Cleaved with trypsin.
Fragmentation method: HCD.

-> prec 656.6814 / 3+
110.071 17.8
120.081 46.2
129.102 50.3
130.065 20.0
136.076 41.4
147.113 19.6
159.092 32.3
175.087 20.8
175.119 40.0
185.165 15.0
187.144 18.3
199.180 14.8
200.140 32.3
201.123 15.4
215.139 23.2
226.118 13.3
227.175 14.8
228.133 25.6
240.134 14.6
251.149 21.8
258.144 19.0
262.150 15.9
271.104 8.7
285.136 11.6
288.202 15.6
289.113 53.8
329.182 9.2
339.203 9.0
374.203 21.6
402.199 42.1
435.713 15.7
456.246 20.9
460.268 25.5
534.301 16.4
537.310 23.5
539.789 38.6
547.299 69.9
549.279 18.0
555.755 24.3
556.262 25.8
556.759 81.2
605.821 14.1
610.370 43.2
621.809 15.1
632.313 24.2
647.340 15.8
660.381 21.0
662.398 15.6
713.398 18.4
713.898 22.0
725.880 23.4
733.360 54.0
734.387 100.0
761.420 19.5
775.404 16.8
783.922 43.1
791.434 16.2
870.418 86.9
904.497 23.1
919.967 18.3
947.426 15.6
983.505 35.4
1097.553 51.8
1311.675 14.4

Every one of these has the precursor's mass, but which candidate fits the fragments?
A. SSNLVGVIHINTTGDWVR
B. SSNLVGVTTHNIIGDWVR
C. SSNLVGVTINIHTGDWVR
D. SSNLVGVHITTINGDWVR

Option C.

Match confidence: very high
Explained peaks: 110.071: imm H | 159.092: imm W | 175.119: y1 | 187.144: TI-CO internal | 200.140: NL-CO internal | 201.123: VT internal | 215.139: TI internal | 228.133: NL internal | 240.134: GVT-H2O internal | 251.149: IH internal | 258.144: GVT internal | 271.104: b3-H2O | 289.113: b3 | 329.182: TIN internal | 374.203: a4 | 402.199: b4 | 435.713: y7^2 | 460.268: y3 | 549.279: y9^2 | 605.821: y10^2 | 632.313: y5 | 647.340: y11-H2O^2 | 725.880: y13-NH3^2 | 733.360: y6 | 734.387: y13^2 | 775.404: y14-NH3^2 | 783.922: y14^2 | 870.418: y7 | 983.505: y8 | 1097.553: y9 | 1311.675: y11